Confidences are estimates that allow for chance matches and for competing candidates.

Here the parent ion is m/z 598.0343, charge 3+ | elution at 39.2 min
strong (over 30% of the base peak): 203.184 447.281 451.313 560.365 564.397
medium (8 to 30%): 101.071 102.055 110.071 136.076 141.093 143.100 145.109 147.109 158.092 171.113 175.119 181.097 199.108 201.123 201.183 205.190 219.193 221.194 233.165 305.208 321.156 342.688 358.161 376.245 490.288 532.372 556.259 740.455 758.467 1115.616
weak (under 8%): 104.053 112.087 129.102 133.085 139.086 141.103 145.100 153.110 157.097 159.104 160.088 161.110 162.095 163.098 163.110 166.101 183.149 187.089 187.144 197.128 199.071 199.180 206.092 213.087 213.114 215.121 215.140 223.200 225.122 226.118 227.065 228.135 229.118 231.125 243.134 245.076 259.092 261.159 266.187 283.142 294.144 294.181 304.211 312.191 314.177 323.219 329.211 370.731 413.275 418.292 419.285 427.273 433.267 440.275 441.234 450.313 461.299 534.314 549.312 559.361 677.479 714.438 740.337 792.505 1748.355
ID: (itraq8)-AALPTIEDLIK(itraq8) [0.99]
Mods: an iTRAQ 8-plex tag on the N-terminus and an iTRAQ 8-plex tag on K11 | Calculated monoisotopic mass: 1791.0967 Da | Error: -8.7 ppm | Explained intensity: 44% | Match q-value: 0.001 | Protein: Phosphoglycerate kinase (pgk, B0JT86) | Protein positions: 44-54 | Protein's organism: Microcystis aeruginosa | Stretches of unproven order: P4-T5, I6-E7
Annotation:
y1+: 451.313
y2+: 564.397
y3+: 677.479
y4+: 792.505
b1+: 376.245
b2+: 447.281
b3+: 560.365
b5+: 758.467
b8+: 1115.616
b5-H2O+: 740.455
a2+: 419.285
a3+: 532.372
LPT-H2O internal: 294.181
LPT internal: 312.191
PTIED internal: 556.259
immonium E: 102.055
whole tag: 305.208

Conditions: The sample under study is from Microcystis aeruginosa. Sample details: strain: FACHB-905; material: cells; medium: BG-11 with varied phosphorus; time: 7 days; mixed conditions: phosphorus 5.4 mg/L (2 replicates), 0.054 mg/L (3 replicates), 0 mg/L (3 replicates); fraction: SCX fraction 10. Enzyme used for proteolysis: trypsin. Recorded with HCD fragmentation (instrument: Q Exactive HF).